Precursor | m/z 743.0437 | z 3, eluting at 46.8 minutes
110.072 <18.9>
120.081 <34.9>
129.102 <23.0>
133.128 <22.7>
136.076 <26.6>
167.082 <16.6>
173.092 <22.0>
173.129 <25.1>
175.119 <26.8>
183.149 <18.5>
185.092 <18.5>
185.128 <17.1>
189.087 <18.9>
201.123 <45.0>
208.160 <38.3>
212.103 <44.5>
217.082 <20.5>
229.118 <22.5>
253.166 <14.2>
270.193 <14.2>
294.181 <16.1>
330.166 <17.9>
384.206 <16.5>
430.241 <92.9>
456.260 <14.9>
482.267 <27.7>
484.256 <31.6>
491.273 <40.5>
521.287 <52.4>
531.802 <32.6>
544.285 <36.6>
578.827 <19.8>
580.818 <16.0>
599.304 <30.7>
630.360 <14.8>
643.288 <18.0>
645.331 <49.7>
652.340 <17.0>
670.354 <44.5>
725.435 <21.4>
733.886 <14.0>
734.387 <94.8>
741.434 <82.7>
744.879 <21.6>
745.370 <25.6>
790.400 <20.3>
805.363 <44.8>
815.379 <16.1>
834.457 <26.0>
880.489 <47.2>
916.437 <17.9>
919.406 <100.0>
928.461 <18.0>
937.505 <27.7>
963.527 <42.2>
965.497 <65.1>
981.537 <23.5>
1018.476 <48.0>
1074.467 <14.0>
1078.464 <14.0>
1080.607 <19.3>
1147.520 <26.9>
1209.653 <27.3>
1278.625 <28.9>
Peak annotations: [(175.12, "y1"), (430.24, "y4"), (544.29, "y5"), (645.33, "y6"), (805.36, "y7"), (919.41, "y8"), (1018.48, "y9"), (1147.52, "y10"), (270.19, "b2"), (670.35, "b6"), (384.21, "b7++"), (880.49, "b8"), (981.54, "b9"), (491.27, "b9++"), (1080.61, "b10"), (1209.65, "b11"), (253.17, "b2-NH3"), (652.34, "b6-H2O"), (963.53, "b9-H2O"), (482.27, "b9-H2O++"), (531.80, "b10-H2O++"), (167.08, "internal PS-H2O"), (173.13, "internal TV-CO"), (185.09, "internal PS"), (189.09, "internal SE-CO"), (201.12, "internal TV"), (212.10, "internal NP"), (217.08, "internal SE"), (229.12, "internal VE"), (330.17, "internal TVE")]
Rank 1: LRPSESPITVEVNC(cam)TNPGTR (very high, 99%)
PTMs: carbamidomethylation on C14
Bond coverage: 13 of 19
Precursor neutral mass: 2226.109 Da
Residues whose order the peaks leave open: L1-R2, P3-S6, P17-T19

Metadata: Sample from Homo sapiens. Experimental condition: strain: SH-SY5Y; material: cells; genotype: tetracycline-inducible TrkA expression, induced; treatment: NGF, unstimulated control (SILAC mix); method: Q Exactive, triple SILAC labelling; extract: whole proteome, fractionated; silac time points: 0, 24, 48 h; fraction: F3. Fragmented by HCD.